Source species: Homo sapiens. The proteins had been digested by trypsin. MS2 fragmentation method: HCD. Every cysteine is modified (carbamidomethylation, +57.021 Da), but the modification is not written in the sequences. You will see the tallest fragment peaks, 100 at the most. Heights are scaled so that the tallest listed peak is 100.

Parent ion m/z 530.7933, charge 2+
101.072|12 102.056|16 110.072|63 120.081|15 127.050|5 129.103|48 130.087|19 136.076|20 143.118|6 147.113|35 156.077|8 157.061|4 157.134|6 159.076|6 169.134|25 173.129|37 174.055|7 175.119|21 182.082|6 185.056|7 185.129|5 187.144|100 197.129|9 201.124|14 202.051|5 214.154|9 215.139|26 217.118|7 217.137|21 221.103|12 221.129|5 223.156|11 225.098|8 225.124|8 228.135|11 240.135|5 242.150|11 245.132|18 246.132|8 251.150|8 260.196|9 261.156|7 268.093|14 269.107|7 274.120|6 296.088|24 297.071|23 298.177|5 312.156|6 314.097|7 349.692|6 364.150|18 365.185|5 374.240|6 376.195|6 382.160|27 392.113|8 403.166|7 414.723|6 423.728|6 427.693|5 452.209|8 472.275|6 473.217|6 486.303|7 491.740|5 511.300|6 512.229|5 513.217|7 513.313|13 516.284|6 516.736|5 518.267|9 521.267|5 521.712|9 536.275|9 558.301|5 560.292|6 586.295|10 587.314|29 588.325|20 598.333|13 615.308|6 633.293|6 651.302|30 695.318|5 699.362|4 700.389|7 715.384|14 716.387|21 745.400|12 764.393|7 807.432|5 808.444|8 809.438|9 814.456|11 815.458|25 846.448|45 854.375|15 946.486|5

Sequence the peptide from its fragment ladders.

The precursor ion (m/z 530.7933, charge 2+) has a neutral mass of 1059.572 Da.

Take water plus a proton (19.018) as the start and read the y series from the C-terminus:
y1 147.113: +128.095 = K
y2 261.156: +114.043 = N
y3 374.240: +113.084 = L/I
y4 511.300: +137.060 = H
y5 598.333: +87.033 = S
y6 745.400: +147.067 = F
y7 846.448: +101.048 = T
Final y -> MH+: 214.13 = a mass that would fit L/I + T

Together the steps give [214.13]TFSHLNK, with each open stretch written as its mass. Read L as L or I.

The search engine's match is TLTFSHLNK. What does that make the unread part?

214.13: TL, 214.132 by calculation
Whole peptide: calculated 1059.571 Da, measured 1059.572.

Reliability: very high
Peak assignments: 187.144 a2; 110.072 imm(H); 129.103 y1-H2O; 846.448 y7; 147.113 y1; 215.139 b2; 130.087 y1-NH3; 120.081 imm(F); 598.333 y5; 745.400 y6; 197.129 b2-H2O; 261.156 y2; 511.300 y4; 423.728 y7^2; 374.240 y3; 414.723 y7-H2O^2; 473.217 int TFSH; 298.177 b3-H2O